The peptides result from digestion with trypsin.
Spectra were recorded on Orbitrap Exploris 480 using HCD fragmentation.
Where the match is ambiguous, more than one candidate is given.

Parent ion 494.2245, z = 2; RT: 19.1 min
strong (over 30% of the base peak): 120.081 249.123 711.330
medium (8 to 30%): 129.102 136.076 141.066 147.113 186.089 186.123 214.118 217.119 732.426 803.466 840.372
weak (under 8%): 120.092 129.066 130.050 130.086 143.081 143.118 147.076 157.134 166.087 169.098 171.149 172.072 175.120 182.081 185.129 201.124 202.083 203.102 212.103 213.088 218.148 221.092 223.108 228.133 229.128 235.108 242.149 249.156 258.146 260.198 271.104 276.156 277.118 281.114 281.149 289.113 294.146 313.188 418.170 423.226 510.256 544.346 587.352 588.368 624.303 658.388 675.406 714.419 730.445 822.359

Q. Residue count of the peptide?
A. Peptide length = 8 residues.

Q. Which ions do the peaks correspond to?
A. 147.113 is y1 | 276.156 is y2 | 423.226 is y3 | 510.256 is y4 | 624.303 is y5 | 711.330 is y6 | 840.372 is y7 | 277.118 is b2 | 129.102 is y1-H2O | 130.086 is y1-NH3 | 258.146 is y2-H2O | 822.359 is y7-H2O | 249.123 is a2 | 202.083 is internal SN | 235.108 is internal SF | 271.104 is internal SNS-H2O | 289.113 is internal SNS | 120.081 is immonium F

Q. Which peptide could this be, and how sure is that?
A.
1) FESNSFEK, probability 0.99

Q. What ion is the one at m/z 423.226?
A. m/z 423.226, ion y3, the last 3 residues (FEK), charge 1+.

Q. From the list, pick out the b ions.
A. b2.

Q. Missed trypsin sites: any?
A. No.